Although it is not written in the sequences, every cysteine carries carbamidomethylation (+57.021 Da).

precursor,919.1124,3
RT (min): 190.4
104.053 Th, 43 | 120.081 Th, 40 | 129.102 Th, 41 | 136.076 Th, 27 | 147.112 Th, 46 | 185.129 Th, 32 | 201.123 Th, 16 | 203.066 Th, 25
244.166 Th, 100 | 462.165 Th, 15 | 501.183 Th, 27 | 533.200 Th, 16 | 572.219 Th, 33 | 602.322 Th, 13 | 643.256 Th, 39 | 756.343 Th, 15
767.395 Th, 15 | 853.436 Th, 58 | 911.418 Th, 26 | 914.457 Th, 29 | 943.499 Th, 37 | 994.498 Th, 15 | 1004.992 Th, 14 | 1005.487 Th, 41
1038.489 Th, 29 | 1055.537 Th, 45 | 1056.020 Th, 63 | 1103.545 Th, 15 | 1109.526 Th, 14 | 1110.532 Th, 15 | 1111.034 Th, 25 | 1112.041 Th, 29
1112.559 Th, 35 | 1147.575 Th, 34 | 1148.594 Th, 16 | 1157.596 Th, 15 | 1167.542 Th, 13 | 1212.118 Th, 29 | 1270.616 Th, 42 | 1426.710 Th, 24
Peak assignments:
y1	147.112
y2	244.166
y8	943.499
y10	1157.596
y18++	1004.992
y20++	1112.041
y21++	1147.575
b2	203.066
b5	462.165
b6	533.200
y1-H2O	129.102
y20-NH3++	1103.545
imm(M)	104.053
Peptide call: SDMGAALTGAESHELQDVLEETNIPK
Conf.: 0.90
Modifications: none
Calculated monoisotopic mass: 2754.3018 Da
Measured neutral mass: 2754.315 Da

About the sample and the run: In terms of species, the sample is from Homo sapiens. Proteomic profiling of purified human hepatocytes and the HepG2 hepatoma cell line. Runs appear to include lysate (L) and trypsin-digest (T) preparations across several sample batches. Sample details: method: Q Exactive, LC-MS/MS. These are HCD spectra.